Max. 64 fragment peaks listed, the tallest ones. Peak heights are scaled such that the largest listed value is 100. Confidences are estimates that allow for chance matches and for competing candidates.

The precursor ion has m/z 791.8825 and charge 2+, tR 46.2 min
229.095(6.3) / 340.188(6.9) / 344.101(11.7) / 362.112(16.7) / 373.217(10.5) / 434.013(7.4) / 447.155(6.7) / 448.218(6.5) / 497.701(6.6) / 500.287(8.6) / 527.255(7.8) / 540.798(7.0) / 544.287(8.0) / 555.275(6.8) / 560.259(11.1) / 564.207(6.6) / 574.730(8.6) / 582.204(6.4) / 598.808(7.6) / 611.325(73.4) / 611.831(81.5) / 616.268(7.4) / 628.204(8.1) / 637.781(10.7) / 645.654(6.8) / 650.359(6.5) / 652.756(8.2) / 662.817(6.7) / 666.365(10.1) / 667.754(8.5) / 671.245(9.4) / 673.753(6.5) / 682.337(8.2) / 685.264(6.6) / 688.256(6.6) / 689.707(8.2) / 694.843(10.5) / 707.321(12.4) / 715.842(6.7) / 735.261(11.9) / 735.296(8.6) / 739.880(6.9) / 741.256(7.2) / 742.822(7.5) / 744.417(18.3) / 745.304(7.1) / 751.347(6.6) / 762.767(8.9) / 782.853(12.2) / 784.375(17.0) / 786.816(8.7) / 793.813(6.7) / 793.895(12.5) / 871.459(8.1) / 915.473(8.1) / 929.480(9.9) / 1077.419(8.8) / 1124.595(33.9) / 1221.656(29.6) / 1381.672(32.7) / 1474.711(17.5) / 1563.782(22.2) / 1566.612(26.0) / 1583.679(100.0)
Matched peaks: y3 +PTR 373.217 | y5 +GN 544.287 | y8 +DVL 871.459 | y11 +PVG 1124.595 | y12 +P 1221.656 | y12++ 611.325 | y13 +C[Carbamidomethyl] 1381.672 | b3 +NSC[Carbamidomethyl] 362.112 | y5-NH3 527.255 | y13-H2O++ 682.337 | b3-H2O 344.101 | y12++ isotope 611.831
Sequence: NSC[Carbamidomethyl]PPVGDVLGNPTR, 90%
PTMs: carbamidomethylation on C3
Molecular formula: C65H107N21O23S
Mass error: -4.1 ppm
Intensity explained: 36%
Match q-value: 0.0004
Source protein: Glutathione peroxidase (gpx3, A0A8C9X717)
Position in protein: 66-80
Precursor neutral mass: 1581.750 Da
Order taken from the database: N1-S2, P5-G7, D8-L10, G11-N12, P13-R15

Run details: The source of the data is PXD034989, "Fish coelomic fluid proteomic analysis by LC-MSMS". Peptides were produced with trypsin as the protease. The peptides were measured on timsTOF Pro.